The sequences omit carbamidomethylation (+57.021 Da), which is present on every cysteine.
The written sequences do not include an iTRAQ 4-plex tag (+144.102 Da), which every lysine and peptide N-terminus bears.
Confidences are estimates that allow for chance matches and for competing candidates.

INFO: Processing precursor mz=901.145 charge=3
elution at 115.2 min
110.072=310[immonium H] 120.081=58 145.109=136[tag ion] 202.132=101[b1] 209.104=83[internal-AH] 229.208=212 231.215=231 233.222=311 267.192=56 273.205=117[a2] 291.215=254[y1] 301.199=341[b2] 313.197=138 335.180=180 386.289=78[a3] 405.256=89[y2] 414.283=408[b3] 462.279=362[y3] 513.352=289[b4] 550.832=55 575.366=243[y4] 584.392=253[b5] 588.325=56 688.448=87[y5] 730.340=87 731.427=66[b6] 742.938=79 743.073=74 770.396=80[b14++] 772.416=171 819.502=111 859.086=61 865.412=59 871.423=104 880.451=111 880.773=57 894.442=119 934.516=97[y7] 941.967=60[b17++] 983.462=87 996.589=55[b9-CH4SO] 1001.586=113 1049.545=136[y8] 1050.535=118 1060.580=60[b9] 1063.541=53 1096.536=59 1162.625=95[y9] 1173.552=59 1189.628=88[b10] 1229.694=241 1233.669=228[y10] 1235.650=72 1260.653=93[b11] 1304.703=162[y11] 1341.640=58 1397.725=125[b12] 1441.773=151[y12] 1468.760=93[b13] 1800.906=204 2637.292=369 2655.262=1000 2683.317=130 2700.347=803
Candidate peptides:
  GVIVAM[+15.9949]TLDEAHAAIDDMLLGNK - 99%
Modified residues: oxidation on M6 | Monoisotopic mass: 2700.4070 Da | Explained intensity: 45% | Cleavages seen: 20 of 22 | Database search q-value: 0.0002 | Residues whose order the peaks leave open: T7-D9

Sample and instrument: The analysed material came from Neisseria gonorrhoeae. Conditions of this sample: material: cells; medium: GC agar; time: 20 h growth; extract: whole-cell lysate, tryptic peptides; itraq channels: reference strain ATCC 49226 (114) and three cephalosporin-resistant clinical isolates (115, 116, 117). Proteins were cut into peptides with trypsin. MS/MS acquired on Q Exactive.